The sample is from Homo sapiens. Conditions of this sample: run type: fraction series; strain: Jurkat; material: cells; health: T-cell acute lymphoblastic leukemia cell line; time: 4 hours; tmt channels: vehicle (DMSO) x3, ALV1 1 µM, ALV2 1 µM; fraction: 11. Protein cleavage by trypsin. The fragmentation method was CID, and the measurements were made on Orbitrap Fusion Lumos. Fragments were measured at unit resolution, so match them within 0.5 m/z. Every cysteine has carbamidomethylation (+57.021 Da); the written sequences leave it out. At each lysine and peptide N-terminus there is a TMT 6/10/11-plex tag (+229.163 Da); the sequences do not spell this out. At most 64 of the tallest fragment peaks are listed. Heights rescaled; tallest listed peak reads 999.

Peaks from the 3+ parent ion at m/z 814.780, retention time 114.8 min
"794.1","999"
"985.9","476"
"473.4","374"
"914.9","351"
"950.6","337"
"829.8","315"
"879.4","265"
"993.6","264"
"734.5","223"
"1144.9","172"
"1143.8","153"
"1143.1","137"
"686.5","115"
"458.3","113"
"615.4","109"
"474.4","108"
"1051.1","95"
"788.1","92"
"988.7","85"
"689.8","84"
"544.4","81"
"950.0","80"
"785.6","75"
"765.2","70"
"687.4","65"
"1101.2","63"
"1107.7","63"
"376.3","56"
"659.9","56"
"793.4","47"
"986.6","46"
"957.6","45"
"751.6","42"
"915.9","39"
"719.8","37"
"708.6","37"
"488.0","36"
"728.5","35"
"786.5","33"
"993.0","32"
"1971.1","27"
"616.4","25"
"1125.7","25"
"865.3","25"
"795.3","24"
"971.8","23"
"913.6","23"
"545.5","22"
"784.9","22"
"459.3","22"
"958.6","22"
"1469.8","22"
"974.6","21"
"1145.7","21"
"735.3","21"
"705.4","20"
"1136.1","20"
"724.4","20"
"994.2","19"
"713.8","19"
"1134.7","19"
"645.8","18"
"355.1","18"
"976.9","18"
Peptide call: LDCSLRPSCPLEVAAAPK
Confidence: 99%
Other possibilities: -
Chemical formula: C100[13C]8H182N26[15N]2O31S2 | Explained intensity: 47% | Bond coverage: 12 of 17 | Organism: Homo sapiens | Precursor neutral mass: 2441.318 Da | Order not shown by the fragments: L1-D2, C3-S4, L5-R6, P7-C9
Assignments: y1 376.3, b2 458.3, b2 isotope 459.3, y2 473.4, y2 isotope 474.4, b6++ 488.0, y3 544.4, y3 isotope 545.5, y4 615.4, y4 isotope 616.4, b9++ 659.9, y5 686.5, b4 705.4, b10++ 708.6, b11++ 765.2, y6 785.6, y6 isotope 786.5, b12++ 829.8, b13++ 879.4, b14++ 914.9, b15++ 950.0, b6-NH3 957.6, b6-NH3 isotope 958.6, b6 974.6, b16++ 985.9, y16++ 993.0, y9-NH3 1107.7